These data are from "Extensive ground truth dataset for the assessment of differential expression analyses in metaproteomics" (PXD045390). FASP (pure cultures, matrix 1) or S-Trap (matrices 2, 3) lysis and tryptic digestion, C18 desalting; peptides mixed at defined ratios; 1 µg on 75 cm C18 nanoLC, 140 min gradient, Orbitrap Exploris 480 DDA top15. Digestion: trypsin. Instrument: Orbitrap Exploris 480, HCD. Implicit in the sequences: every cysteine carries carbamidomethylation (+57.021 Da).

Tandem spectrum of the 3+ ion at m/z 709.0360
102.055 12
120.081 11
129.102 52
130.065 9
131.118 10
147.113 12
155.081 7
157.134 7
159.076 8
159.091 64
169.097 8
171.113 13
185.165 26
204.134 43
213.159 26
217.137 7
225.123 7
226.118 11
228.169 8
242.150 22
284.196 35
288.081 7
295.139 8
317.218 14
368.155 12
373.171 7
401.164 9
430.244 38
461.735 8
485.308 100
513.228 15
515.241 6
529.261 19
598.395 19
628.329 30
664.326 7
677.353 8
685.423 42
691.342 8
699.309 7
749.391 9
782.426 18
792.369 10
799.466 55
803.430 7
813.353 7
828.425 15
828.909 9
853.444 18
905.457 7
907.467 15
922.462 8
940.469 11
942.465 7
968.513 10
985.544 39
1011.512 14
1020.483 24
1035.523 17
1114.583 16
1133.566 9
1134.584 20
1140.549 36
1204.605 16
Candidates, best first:
  VKN(deam)GDLPGASAEWNSLPALGK (65%)
  VKN(deam)GDLPGASAEWNSLPAIGK (30%)
Mass alone cannot separate the I and L versions.
Observed mass: 2124.086 Da
Annotation (best match):
102.055 → E immonium
129.102 → y1-H2O
147.113 → y1
155.081 → internal PG
159.076 → internal AS
159.091 → W immonium
169.097 → internal PA
171.113 → internal LG
204.134 → y2
226.118 → internal PGA
228.169 → b2
242.150 → internal ALG
288.081 → internal N(deam)GD
317.218 → y3
401.164 → internal N(deam)GDL
461.735 → b10-H2O²⁺
485.308 → y5
513.228 → internal PGASAE
515.241 → b5
598.395 → y6
628.329 → b6
685.423 → y7
749.391 → y15²⁺
799.466 → y8
853.444 → b9
922.462 → b10-H2O
940.469 → b10
968.513 → y9-NH3
985.544 → y9
1011.512 → b11
1114.583 → y10
1140.549 → b12